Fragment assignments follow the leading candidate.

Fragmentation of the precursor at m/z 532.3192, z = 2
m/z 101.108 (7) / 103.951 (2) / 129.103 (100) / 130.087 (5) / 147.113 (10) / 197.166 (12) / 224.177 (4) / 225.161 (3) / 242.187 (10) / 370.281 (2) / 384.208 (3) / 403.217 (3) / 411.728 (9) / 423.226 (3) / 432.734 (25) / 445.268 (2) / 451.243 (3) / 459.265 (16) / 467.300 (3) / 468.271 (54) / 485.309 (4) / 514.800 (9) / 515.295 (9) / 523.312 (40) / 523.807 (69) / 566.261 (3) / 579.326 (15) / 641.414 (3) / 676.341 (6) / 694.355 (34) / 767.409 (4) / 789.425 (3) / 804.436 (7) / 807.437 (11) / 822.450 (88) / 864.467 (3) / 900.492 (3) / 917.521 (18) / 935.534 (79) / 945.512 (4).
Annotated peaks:
101.108	a_1
129.103	y_1-H2O
130.087	y_1-NH3
147.113	y_1
224.177	b_2-H2O
225.161	b_2-NH3
242.187	b_2
370.281	b_3
403.217	y_6-NH3^2+
411.728	y_6^2+
423.226	y_3
459.265	b_7^2+
467.300	b_4-H2O
468.271	y_7^2+
485.309	b_4
523.312	parent-H2O^2+
523.807	parent-NH3^2+
579.326	y_4
641.414	b_5
676.341	y_5-H2O
694.355	y_5
804.436	y_6-H2O
822.450	y_6
900.492	b_7-NH3
917.521	b_7
935.534	y_7
Proposed peptides: {"KLKDRFEK": "confident, 99%"}
Molecular formula: C48H82N14O13 | Theoretical neutral mass: 1062.6186 Da | Precursor mass error: +4.9 ppm | Bonds covered: 6 of 7 | Measured neutral mass: 1062.624 Da

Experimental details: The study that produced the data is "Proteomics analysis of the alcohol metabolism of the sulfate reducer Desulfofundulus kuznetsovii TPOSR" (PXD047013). The sample comes from Desulfofundulus sp. TPOSR. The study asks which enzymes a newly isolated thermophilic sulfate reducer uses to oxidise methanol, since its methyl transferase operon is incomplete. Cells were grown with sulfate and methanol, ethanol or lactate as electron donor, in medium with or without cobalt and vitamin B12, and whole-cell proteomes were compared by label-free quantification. Experimental condition: strain: TPOSR (DSM 110707); genome: GCF_011393055.1; material: cells; treatment: lactate (20 mM) as electron donor; time: mid-exponential phase. Protease for the digest: trypsin. Measured on Orbitrap Exploris 480 (HCD).